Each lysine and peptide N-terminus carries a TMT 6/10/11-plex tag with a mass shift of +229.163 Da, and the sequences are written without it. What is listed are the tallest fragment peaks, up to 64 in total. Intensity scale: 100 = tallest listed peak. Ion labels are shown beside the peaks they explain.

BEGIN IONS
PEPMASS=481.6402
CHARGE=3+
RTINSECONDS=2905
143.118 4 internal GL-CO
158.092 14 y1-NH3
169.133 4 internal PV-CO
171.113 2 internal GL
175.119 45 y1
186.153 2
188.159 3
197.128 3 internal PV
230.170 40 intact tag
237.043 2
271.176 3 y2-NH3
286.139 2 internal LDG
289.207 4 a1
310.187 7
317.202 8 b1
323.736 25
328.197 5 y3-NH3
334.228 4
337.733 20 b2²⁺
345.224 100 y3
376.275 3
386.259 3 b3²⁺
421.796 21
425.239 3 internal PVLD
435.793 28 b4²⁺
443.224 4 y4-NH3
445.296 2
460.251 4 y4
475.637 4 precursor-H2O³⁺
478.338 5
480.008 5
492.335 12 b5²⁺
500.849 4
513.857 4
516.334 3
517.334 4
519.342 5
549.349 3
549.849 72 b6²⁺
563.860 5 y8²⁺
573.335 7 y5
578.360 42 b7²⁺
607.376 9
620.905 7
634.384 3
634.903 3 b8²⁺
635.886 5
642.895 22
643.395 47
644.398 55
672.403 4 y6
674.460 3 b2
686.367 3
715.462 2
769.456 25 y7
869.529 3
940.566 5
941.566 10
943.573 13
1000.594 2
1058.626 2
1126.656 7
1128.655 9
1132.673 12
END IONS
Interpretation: SKPVLDGLR, probability 99%
Formula: C59[13C]8H117N15[15N]2O17
Calculated monoisotopic mass: 1441.9022 Da
Mass error: -2.4 ppm
Share of listed intensity explained: 60%
Cleavages seen: 8 of 8
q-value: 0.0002
Observed mass: 1441.899 Da

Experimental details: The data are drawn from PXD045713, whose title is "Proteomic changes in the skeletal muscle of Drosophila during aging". Organism(s): Drosophila melanogaster. Proteins were proteolysed with trypsin. Which instrument and fragmentation? Orbitrap Fusion and HCD.